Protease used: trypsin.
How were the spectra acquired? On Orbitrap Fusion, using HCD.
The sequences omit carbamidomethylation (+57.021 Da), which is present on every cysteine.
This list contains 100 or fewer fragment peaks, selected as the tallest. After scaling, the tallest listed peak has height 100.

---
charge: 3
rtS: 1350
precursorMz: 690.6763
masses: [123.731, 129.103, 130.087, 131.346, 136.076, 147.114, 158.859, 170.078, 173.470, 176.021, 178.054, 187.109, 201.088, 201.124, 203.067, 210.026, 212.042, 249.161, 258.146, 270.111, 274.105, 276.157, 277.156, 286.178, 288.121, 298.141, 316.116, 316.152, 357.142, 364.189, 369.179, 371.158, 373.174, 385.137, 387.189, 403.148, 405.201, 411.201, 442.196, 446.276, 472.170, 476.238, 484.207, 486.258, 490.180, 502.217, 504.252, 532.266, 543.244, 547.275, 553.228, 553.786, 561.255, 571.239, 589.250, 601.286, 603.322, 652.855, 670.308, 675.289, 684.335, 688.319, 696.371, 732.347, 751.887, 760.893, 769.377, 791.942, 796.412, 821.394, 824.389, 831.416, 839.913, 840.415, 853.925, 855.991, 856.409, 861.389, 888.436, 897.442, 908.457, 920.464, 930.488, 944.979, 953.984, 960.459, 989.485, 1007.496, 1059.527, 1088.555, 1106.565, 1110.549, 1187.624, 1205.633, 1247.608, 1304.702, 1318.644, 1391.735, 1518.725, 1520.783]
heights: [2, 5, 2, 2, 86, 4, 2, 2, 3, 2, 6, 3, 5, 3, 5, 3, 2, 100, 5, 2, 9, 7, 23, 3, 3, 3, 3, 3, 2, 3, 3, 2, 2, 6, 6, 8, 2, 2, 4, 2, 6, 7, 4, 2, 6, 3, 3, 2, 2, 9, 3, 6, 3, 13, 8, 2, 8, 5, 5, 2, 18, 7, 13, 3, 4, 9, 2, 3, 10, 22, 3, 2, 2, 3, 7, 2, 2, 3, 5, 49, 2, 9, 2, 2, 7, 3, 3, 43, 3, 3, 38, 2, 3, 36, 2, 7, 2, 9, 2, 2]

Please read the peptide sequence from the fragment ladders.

The neutral mass is 2069.007 Da for the 3+ precursor at m/z 690.6763.

y series (read from the C-terminus; start 19.018, water plus a proton):
y1 147.114: +128.096 = K
y2 276.157: +129.043 = E
y3 405.201: +129.044 = E
y4 476.238: +71.037 = A
y5 547.275: +71.037 = A
y6 684.335: +137.060 = H
y7 821.394: +137.059 = H
y8 920.464: +99.070 = V
y9 1007.496: +87.032 = S
y10 1106.565: +99.069 = V
y11 1205.633: +99.068 = V
y12 1304.702: +99.069 = V
y13 1391.735: +87.033 = S
y14 1520.783: +129.048 = E
End of the y ladder to MH+: 549.23 = a gap, not read here

In the b series, reading runs from the N-terminus and begins at a proton (1.007):
b2 277.156: +276.149 = a mass that would fit L/I + Y
b3 364.189: +87.033 = S

From b 364.189, y 1520.783 and the neutral mass: 186.05 = a mass that would fit A + D, or E + G

These singly charged ions give only part of the sequence: {276.149}S{186.05}ESVVVSVHHAAEEK.

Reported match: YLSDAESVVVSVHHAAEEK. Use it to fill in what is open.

276.149 = YL (calculated 276.147)
186.05 = DA (calculated 186.064)
Calculated mass 2069.007 Da; observed 2069.007 Da.

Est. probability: 0.99
Peaks accounted for: 147.114: y1; 276.157: y2; 405.201: y3; 476.238: y4; 547.275: y5; 684.335: y6; 821.394: y7; 411.201: y7++; 920.464: y8; 1007.496: y9; 504.252: y9++; 1106.565: y10; 553.786: y10++; 1205.633: y11; 603.322: y11++; 1304.702: y12; 652.855: y12++; 1391.735: y13; 696.371: y13++; 1520.783: y14; 760.893: y14++; 796.412: y15++; 853.925: y16++; 897.442: y17++; 953.984: y18++; 277.156: b2; 364.189: b3; 129.103: y1-H2O; 130.087: y1-NH3; 258.146: y2-H2O; 387.189: y3-H2O; 989.485: y9-H2O; 1088.555: y10-H2O; 1187.624: y11-H2O; 751.887: y14-H2O++; 888.436: y17-H2O++; 944.979: y18-H2O++; 249.161: a2; 187.109: internal SV; 201.088: internal AE; 201.124: internal LS; 203.067: internal SD; 270.111: internal AES-H2O; 274.105: internal SDA; 286.178: internal SVV; 288.121: internal AES; 298.141: internal LSD-H2O; 316.116: internal DAE; 316.152: internal LSD; 403.148: internal SDAE; 136.076: immonium Y